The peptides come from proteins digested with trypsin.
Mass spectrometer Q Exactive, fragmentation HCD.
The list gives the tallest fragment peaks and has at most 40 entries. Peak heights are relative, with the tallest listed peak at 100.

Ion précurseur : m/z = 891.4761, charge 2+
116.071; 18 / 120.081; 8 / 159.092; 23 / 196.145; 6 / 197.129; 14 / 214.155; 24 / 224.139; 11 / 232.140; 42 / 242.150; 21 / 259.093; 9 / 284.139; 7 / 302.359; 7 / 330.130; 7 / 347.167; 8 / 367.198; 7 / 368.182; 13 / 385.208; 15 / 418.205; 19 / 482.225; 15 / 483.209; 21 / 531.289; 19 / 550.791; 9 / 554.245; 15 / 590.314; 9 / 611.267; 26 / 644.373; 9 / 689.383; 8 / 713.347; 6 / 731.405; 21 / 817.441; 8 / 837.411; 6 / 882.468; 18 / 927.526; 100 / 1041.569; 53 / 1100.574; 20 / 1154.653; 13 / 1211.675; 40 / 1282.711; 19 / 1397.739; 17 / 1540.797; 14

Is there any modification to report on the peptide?
Yes (methylation on E3).

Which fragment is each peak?
232.140 y2 +GR, 347.167 y3 +D, 418.205 y4 +A, 531.289 y5 +I, 644.373 y6 +I, 731.405 y7 +S, 927.526 y9 +PV, 1041.569 y10 +N, 1154.653 y11 +L, 1211.675 y12 +G, 1282.711 y13 +A, 1397.739 y14 +D, 1540.797 y15 +E[Methyl], 242.150 b2 +QL, 385.208 b3 +E[Methyl], 224.139 b2-H2O, 367.198 b3-H2O, 368.182 b3-NH3, 482.225 b4-H2O, 483.209 b4-NH3, 554.245 b5-NH3, 611.267 b6-NH3, 837.411 b8-H2O, 214.155 a2, 882.468 p-H2O(2+), 197.129 internal-PV, 259.093 internal-E[Methyl]D, 330.130 internal-E[Methyl]DA

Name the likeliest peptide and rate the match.
QLE[Methyl]DAGLNPVSIIADGR - 90%